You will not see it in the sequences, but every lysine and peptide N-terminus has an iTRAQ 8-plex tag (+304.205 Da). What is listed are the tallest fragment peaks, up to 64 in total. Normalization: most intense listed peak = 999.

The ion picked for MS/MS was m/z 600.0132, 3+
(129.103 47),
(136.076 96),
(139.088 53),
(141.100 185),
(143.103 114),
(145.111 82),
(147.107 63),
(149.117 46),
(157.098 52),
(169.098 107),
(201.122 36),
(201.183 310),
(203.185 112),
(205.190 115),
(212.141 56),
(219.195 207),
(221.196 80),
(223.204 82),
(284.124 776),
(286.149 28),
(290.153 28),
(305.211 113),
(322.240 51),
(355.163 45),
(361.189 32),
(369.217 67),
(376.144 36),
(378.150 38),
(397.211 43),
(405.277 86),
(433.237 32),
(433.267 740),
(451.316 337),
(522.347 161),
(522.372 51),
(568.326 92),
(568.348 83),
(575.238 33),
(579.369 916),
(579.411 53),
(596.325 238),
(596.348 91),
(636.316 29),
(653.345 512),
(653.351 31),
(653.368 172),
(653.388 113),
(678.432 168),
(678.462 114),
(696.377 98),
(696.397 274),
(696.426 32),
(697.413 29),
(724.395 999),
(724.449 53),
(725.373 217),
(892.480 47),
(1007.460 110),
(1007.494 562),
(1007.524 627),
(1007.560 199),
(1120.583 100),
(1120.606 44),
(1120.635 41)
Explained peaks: y1 +K (451.316), y2 +A (522.347), y3 +G (579.369), y4 +V (678.432), b1 +Q (433.267), b2 +Y (596.325), b3 +G (653.351), b4 +A (724.395), b6 +PA (892.480), b7 +D (1007.524), b8 +I (1120.583), b3-NH3 (636.316), a1 (405.277), a2 (568.348), a4 (696.397), internal-VG-CO (129.103), internal-AP-CO (141.100), internal-VG (157.098), internal-AP (169.098), internal-PAD (284.124), internal-APAD (355.163), internal-PADI (397.211), imm. Y (136.076), tag ion (305.211)
Suggested sequence: QYGAPADIVGAK
Confidence: 99%
Next best: none found
PTMs: only the fixed ones
Chemical formula: C67[13C]14H132N20[15N]2O23
Monoisotopic mass: 1797.0246 Da
Precursor error: -3.8 ppm
Matched intensity: 60%
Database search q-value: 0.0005
Protein: TFIIB-type domain-containing protein (TEU_08635, A0A097QV89)
Protein positions: 63-74
Measured neutral mass: 1797.018 Da
Stretches of unproven order: P5-A6

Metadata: Sampled organism(s): Thermococcus eurythermalis. The proteome of the piezophilic hyperthermophilic archaeon Thermococcus eurythermalis A501 was profiled to study cross-stress adaptation. This dataset covers pH adaptation: cells grown at low pH (pH 4) or high pH (pH 9), compared with optimal conditions (85°C, pH 7, 2.3% NaCl), with four replicate cultures per condition quantified by 8-plex iTRAQ. Cells lysed in urea/thiourea/CHAPS buffer, reduced, alkylated and acetone-precipitated; trypsin digest; 8-plex iTRAQ labelling; SCX fractionation into 20 fractions; nano-LC C18 reversed-phase, TripleTOF 5600, IDA positive mode. Sample conditions: strain: A501; material: cells; medium: Thermococcales rich medium; time: mid-exponential phase; mixed conditions: pH 4, pH 7 (control), pH 9; genome: CP008887-CP008888. Cleavage enzyme: trypsin. MS used: TripleTOF 5600.